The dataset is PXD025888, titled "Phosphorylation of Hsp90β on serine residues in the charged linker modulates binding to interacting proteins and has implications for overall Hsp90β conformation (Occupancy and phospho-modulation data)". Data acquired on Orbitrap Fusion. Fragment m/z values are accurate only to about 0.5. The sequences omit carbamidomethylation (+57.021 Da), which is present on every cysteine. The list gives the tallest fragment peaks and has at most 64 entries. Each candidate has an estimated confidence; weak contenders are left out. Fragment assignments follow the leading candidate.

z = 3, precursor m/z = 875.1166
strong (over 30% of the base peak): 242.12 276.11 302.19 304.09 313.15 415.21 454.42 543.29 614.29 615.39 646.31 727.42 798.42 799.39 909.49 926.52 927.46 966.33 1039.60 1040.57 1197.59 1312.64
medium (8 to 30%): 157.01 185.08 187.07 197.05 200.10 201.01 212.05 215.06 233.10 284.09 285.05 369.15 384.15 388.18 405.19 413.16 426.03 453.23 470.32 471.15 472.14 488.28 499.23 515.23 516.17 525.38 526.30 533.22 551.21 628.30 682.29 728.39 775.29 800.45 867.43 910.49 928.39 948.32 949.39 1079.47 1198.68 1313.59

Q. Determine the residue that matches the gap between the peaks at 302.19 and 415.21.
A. Spacing 113.02 -> leucine or isoleucine (L/I), residue mass 113.08.

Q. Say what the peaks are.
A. 302.19 (y2), 415.21 (y3), 543.29 (y4), 614.29 (y5), 727.42 (y6), 798.42 (y7), 926.52 (y8), 1039.60 (y9), 1197.59 (y11), 1312.64 (y12), 551.21 (b5), 682.29 (b6), 867.43 (b8), 966.33 (b9), 1079.47 (b10), 284.09 (y2-H2O), 909.49 (y8-NH3), 157.01 (b2-H2O), 304.09 (b3-H2O), 533.22 (b5-H2O), 948.32 (b9-H2O), 615.39 (y5+i), 728.39 (y6+i), 799.39 (y7+i), 910.49 (y8-NH3+i), 927.46 (y8+i), 1040.57 (y9+i), 1198.68 (y11+i), 1313.59 (y12+i)

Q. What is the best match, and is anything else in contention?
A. SSFQTMQGVITMDGTLQALAQIFK(+8.01)
How sure: confident
Next best: none found